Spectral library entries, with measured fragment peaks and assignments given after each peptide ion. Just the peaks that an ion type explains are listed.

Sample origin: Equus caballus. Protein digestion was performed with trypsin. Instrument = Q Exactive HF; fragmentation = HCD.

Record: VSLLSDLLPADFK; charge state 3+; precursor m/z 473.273
	mz 120.082 intensity 18 = Imm-F
	mz 129.103 intensity 17 = y1-H2O
	mz 130.087 intensity 5 = y1-NH3
	mz 147.114 intensity 13 = y1
	mz 159.114 intensity 4 = a2
	mz 169.098 intensity 11 = b2-H2O
	mz 173.129 intensity 6 = int(SL-CO)
	mz 187.109 intensity 6 = b2
	mz 199.182 intensity 7 = int(LL-CO)
	mz 201.125 intensity 11 = int(SL)
	mz 227.177 intensity 7 = int(LL)
	mz 229.120 intensity 3 = int(DL)
	mz 276.172 intensity 4 = y2-H2O
	mz 282.183 intensity 18 = b3-H2O
	mz 284.126 intensity 51 = int(PAD)
	mz 289.154 intensity 27 = y5^2
	mz 294.183 intensity 44 = y2
	mz 296.197 intensity 3 = int(SLL-H2O)
	mz 298.141 intensity 5 = int(LSD-H2O)
	mz 300.193 intensity 13 = b3
	mz 314.210 intensity 7 = int(SLL)
	mz 316.152 intensity 14 = int(LSD)
	mz 342.205 intensity 2 = int(DLL)
	mz 385.282 intensity 4 = a4
	mz 397.210 intensity 4 = int(LPAD)
	mz 401.238 intensity 3 = int(SLLS)
	mz 409.210 intensity 13 = y3
	mz 413.278 intensity 9 = b4
	mz 429.236 intensity 10 = int(LLSD)
	mz 431.194 intensity 12 = int(PADF)
	mz 480.247 intensity 17 = y4
	mz 559.289 intensity 5 = y5-H2O
	mz 577.301 intensity 100 = y5
	mz 597.326 intensity 10 = b6-H2O
	mz 615.338 intensity 15 = b6
	mz 690.387 intensity 6 = y6
	mz 710.411 intensity 4 = b7-H2O
	mz 728.420 intensity 4 = b7
	mz 1005.532 intensity 2 = y9
Chance of being right: 99%

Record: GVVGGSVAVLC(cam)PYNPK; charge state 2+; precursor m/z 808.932
	mz 129.103 intensity 40 = a2
	mz 147.113 intensity 7 = y1
	mz 157.098 intensity 40 = b2
	mz 214.119 intensity 12 = int(VGG)
	mz 226.156 intensity 6 = y2-H2O
	mz 244.167 intensity 41 = y2
	mz 256.167 intensity 19 = b3
	mz 301.152 intensity 17 = int(VGGS)
	mz 313.190 intensity 9 = b4
	mz 341.183 intensity 7 = y3-NH3
	mz 358.214 intensity 23 = y3
	mz 370.209 intensity 5 = b5
	mz 375.168 intensity 30 = int(PYN)
	mz 421.156 intensity 5 = int(C(cam)PY)
	mz 429.251 intensity 11 = a6
	mz 439.232 intensity 21 = b6-H2O
	mz 457.244 intensity 15 = b6
	mz 521.275 intensity 6 = y4
	mz 535.199 intensity 13 = int(C(cam)PYN)
	mz 538.299 intensity 9 = b7-H2O
	mz 601.298 intensity 14 = y5-NH3
	mz 609.341 intensity 10 = b8-H2O
	mz 618.327 intensity 79 = y5
	mz 627.353 intensity 10 = b8
	mz 761.336 intensity 11 = y6-NH3
	mz 778.358 intensity 64 = y6
	mz 891.443 intensity 76 = y7
	mz 990.513 intensity 56 = y8
	mz 1061.549 intensity 100 = y9
	mz 1160.614 intensity 25 = y10
	mz 1247.646 intensity 15 = y11
	mz 1304.677 intensity 17 = y12
	mz 1361.697 intensity 37 = y13
	mz 1460.748 intensity 5 = y14
	mz 1461.761 intensity 7 = y14 isotope
Chance of being right: 99%